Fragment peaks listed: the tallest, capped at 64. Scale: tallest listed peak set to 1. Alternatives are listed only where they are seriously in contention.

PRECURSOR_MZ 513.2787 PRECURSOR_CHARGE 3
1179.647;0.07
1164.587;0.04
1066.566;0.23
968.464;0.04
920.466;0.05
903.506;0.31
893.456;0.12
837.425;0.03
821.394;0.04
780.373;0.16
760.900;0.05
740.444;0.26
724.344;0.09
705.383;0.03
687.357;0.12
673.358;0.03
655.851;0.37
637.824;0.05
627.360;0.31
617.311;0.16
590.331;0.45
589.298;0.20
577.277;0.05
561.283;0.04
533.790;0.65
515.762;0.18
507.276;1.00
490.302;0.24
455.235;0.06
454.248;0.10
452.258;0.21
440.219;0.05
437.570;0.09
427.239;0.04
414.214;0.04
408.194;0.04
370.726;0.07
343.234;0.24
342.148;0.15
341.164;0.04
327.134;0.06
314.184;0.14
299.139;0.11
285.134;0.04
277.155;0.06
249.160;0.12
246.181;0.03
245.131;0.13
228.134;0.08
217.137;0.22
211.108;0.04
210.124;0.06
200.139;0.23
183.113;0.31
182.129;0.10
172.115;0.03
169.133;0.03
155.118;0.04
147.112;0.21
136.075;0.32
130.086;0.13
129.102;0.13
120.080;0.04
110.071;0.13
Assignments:
147.112	y1
246.181	y2
343.234	y3
490.302	y4
627.360	y5
314.184	y5 2+
740.444	y6
370.726	y6 2+
903.506	y7
452.258	y7 2+
1066.566	y8
533.790	y8 2+
1179.647	y9
590.331	y9 2+
655.851	y10 2+
437.570	y10 3+
705.383	y11 2+
228.134	b2
129.102	y1-H2O
130.086	y1-NH3
210.124	b2-H2O
211.108	b2-NH3
341.164	b3-H2O
342.148	b3-NH3
454.248	b4-H2O
455.235	b4-NH3
617.311	b5-H2O
780.373	b6-H2O
893.456	b7-H2O
515.762	b8-H2O 2+
589.298	b9-H2O 2+
637.824	b10-H2O 2+
687.357	b11-H2O 2+
200.139	a2
507.276	parent-H2O 3+
217.137	internal-ML-CO
245.131	internal-ML
249.160	internal-LY-CO
277.155	internal-LY
285.134	internal-HF
299.139	internal-YY-CO
327.134	internal-YY
408.194	internal-MLY
414.214	internal-YLH
440.219	internal-LYY
561.283	internal-YLHF
577.277	internal-YYLH
110.071	Imm-H
120.080	Imm-F
136.075	Imm-Y
First choice: QVMLYYLHFPVK
ID confidence: very strong, 99%
Mods: none | Precursor error: -1.3 ppm | Matched intensity: 90% | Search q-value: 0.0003 | Observed mass: 1536.814 Da

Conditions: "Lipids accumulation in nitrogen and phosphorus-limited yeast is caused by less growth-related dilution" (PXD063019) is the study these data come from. The study's record names Yarrowia lipolytica and Rhodotorula toruloides. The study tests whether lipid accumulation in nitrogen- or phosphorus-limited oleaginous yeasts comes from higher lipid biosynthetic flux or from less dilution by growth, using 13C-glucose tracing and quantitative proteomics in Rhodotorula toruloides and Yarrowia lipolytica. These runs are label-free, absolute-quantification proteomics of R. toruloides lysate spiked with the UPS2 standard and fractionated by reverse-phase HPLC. Experimental condition: strain: IFO0880; material: cells; method: label-free data-dependent acquisition, Orbitrap Fusion Lumos. Protease: trypsin. Peptide fragmentation: HCD.